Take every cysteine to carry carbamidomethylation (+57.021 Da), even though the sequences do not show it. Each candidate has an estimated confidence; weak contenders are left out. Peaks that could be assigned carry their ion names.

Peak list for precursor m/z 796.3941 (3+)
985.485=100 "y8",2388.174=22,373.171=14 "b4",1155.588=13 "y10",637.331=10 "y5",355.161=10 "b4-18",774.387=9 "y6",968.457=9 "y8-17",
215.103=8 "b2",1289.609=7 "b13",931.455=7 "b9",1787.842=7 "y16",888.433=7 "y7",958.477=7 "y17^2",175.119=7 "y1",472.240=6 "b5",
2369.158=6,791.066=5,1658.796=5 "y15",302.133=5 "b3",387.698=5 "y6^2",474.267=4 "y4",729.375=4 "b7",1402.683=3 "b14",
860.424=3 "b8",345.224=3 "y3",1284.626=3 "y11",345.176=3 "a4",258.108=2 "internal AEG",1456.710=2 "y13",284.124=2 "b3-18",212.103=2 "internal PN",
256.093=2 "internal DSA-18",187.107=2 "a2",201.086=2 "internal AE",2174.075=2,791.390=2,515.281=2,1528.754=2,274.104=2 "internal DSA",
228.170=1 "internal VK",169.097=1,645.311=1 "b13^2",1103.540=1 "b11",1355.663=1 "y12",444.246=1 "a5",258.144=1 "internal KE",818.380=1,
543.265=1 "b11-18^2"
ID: VDSAVKEMATAEGLPNHYEAVR [0.99]
Modifications: none; Formula: C102H163N29O35S; Error: +0.7 ppm; Explained intensity: 87%; Bond coverage: 19 of 21; Protein's organism: Nitrososphaera viennensis; Neutral mass: 2386.160 Da; Order taken from the database: V1-D2, A20-V21

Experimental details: Organism of origin: Nitrososphaera viennensis EN76. Sample details: strain: EN76; material: cells; treatment: copper limitation (TETA chelator); time: 13 days; extract: TRIzol protein extract. Protease: trypsin. The instrument used was Q Exactive Plus. Multiply charged fragments may be listed at their singly charged m/z, since the data were charge-deconvoluted.